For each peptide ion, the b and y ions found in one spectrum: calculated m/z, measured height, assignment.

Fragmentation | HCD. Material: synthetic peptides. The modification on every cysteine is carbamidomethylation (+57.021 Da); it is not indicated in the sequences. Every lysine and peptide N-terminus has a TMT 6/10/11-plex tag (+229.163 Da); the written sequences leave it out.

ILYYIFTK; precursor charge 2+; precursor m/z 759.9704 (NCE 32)
343.254 100 b1+
376.276 34 y1+
456.338 85 b2+
477.323 38 y2+
619.402 65 b3+
624.392 74 y3+
737.476 57 y4+
782.465 60 b4+
895.549 45 b5+
900.539 62 y5+
1042.617 18 b6+
1063.603 58 y6+
1143.665 10 b7+
1176.687 67 y7+

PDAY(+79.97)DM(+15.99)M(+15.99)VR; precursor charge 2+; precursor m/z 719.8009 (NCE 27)
175.119 40 y1+
274.187 15 y2+
421.223 7 y3+
442.250 100 b2+
513.287 5 b3+
568.258 69 y4+
683.285 5 y5+
756.317 6 b4+
871.344 89 b5+
997.352 32 y7+
1018.379 9 b6+
1165.414 7 b7+
1264.483 12 b8+

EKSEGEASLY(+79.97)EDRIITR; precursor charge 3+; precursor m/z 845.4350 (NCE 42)
175.119 100 y1+
276.167 32 y2+
329.722 64 y5++
358.739 9 b2++
359.213 40 b1+
387.235 25 y6++
389.251 33 y3+
402.255 9 b3++
451.756 5 y7++
466.776 28 b4++
495.287 17 b5++
502.335 48 y4+
559.808 71 b6++
573.271 2 y8++
595.327 39 b7++
638.843 44 b8++
658.436 28 y5+
673.329 5 y10++
695.385 17 b9++
708.848 8 y11++
716.471 10 b2+
801.880 4 y13++
816.900 7 b10++
881.421 4 b11++
932.545 8 b4+
938.935 6 b12++
989.567 4 b5+
1016.985 2 b13++
1088.546 3 y16++
1118.609 20 b6+
1145.535 2 y8+
1180.593 6 b16++
1276.678 7 b8+

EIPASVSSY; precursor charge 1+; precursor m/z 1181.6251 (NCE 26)
356.145 1 y3+
359.213 27 b1+
472.297 100 b2+
542.246 1 y5+
569.350 6 b3+
640.387 23 b4+
710.336 47 y7+
727.419 32 b5+
823.420 13 y8+
826.487 48 b6+
913.519 26 b7+
1000.551 20 b8+

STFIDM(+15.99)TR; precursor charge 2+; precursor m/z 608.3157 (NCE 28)
175.119 34 y1+
276.167 7 y2+
317.202 16 b1+
418.250 10 b2+
423.202 70 y3+
538.229 4 y4+
565.318 21 b3+
651.313 3 y5+
678.402 21 b4+
793.429 100 b5+
798.381 4 y6+
899.429 6 y7+
940.465 7 b6+
1041.512 6 b7+